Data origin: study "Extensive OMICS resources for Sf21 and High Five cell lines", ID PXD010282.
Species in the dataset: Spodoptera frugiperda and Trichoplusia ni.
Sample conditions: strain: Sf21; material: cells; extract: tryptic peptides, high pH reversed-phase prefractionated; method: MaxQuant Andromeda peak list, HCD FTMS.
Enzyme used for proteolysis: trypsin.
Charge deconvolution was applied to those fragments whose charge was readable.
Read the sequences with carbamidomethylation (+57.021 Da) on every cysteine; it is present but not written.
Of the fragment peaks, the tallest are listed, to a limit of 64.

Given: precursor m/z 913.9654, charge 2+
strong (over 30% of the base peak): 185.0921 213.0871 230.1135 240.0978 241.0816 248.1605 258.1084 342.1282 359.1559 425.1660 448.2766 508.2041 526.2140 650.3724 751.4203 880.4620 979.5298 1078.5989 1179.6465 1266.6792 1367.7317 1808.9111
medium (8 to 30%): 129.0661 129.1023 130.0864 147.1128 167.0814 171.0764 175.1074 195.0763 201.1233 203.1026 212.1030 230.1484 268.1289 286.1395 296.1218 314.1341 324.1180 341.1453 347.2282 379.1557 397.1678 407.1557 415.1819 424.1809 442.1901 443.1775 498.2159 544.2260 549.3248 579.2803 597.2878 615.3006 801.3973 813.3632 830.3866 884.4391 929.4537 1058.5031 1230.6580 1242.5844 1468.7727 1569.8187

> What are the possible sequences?
QETTTSTVVETTTTVTK [99%]

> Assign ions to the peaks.
129.1023: y1-18
130.0864: y1-17
147.1128: y1
175.1074: int. TT-28
185.0921: int. TT-18
201.1233: int. TV
203.1026: int. TT
230.1135: a2
230.1484: y2-18
240.0978: b2-18
241.0816: b2-17
248.1605: y2
258.1084: b2
341.1453: b3-18
342.1282: b3-17
347.2282: y3
359.1559: b3
442.1901: b4-18
443.1775: b4-17
448.2766: y4
544.2260: b5-17
549.3248: y5
650.3724: y6
751.4203: y7
830.3866: b8-18
880.4620: y8
929.4537: b9-18
979.5298: y9
1058.5031: b10-18
1078.5989: y10
1179.6465: y11
1266.6792: y12
1367.7317: y13
1468.7727: y14
1569.8187: y15

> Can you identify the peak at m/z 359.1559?
m/z 359.1559 is assigned as b3, that is, the first 3 residues (QET), charge 1+.

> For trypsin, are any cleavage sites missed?
No site was missed.